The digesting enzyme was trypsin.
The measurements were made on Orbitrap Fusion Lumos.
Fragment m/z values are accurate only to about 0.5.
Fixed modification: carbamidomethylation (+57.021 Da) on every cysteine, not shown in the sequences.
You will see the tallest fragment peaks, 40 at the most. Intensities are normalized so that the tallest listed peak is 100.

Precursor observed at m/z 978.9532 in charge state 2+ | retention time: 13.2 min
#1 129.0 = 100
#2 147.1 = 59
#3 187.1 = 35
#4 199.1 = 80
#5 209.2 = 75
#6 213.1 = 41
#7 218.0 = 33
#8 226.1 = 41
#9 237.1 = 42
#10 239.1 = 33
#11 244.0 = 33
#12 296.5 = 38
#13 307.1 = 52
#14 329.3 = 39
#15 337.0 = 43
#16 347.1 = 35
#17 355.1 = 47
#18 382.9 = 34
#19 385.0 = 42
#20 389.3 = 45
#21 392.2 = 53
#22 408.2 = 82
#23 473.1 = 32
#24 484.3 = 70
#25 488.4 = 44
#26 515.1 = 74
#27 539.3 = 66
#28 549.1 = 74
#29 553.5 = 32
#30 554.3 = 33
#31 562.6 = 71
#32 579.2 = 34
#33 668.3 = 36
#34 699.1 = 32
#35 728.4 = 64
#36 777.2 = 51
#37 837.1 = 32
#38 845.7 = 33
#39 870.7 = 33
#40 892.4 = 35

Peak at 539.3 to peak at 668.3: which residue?
Subtraction gives 129.0, which matches the residue mass of glutamate (E) (129.0).

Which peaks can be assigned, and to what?
ion	m/z
y1	147.1
b2	209.2
y2	307.1
y3	408.2
y4	539.3
y5	668.3
b6	728.4

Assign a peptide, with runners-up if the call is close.
(-17.03)-QPKPFFAAGNTFEMTCK (very strong)

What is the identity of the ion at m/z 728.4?
The peak at m/z 728.4 belongs to b6, i.e. the first 6 residues (QPKPFF), charge 1+.

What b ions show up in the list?
b2 and b6.

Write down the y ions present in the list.
y1, y2, y3, y4 and y5.